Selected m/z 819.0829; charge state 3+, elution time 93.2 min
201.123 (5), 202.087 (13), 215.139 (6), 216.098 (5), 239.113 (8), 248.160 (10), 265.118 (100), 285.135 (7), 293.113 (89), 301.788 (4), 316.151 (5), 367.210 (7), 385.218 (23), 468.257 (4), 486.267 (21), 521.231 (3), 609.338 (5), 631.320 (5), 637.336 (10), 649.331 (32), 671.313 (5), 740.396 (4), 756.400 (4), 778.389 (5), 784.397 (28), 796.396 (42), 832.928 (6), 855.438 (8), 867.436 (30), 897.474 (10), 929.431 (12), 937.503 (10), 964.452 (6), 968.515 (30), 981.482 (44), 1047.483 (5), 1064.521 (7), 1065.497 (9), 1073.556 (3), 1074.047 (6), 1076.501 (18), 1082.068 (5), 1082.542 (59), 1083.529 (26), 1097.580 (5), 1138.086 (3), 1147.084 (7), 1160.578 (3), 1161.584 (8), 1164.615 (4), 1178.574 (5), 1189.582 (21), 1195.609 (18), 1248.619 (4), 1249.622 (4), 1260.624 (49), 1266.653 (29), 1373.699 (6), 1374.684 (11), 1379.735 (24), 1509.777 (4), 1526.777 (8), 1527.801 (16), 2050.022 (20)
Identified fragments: int(SL) 201.123, int(LT) 215.139, int(TN) 216.098, int(TH) 239.113, y(2) 248.160, a(2) 265.118, int(HF) 285.135, b(2) 293.113, int(LDS) 316.151, y(3)-H2O 367.210, y(3) 385.218, y(4)-H2O 468.257, y(4) 486.267, b(4) 521.231, y(5)-H2O 631.320, y(5) 649.331, y(6)-H2O 778.389, y(6) 796.396, y(7) 867.436, b(8) 929.431, y(8)-NH3 964.452, y(8) 981.482, y(9)-H2O 1064.521, y(9)-NH3 1065.497, y(19)-NH3++ 1073.556, b(9) 1076.501, y(19)++ 1082.068, y(9) 1082.542, y(20)-NH3++ 1138.086, y(10)-NH3 1178.574, b(10) 1189.582, y(10) 1195.609, y(11)-H2O 1248.619, y(11)-NH3 1249.622, b(11) 1260.624, y(11) 1266.653, b(12) 1373.699, y(12) 1379.735, y(13)-NH3 1509.777, y(13) 1526.777, y(18) 2050.022
Top candidate: YELDSLAHFLALTNAFYTHTK
Chance of being right: 99%
Mods: none
Precursor mass error: +2.0 ppm
Share of listed intensity explained: 77%
Cleavages seen: 15 of 20
Protein match: Glycoside hydrolase family 125 protein (SMACR_04773, A0A8S9A6F4)
Location: 247-267
Taxon: Sordaria macrospora

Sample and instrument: The material is from Sordaria macrospora. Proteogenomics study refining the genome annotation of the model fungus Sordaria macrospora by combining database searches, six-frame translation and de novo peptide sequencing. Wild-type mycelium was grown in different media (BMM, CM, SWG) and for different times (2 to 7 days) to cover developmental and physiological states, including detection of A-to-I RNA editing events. Sample conditions: strain: R19027 (wild type); genotype: wild type; genome: PRJNA391581; material: mycelium; time: 7 days; medium: BMM liquid medium; method: trypsin digestion, pH 8. For digestion, trypsin was used.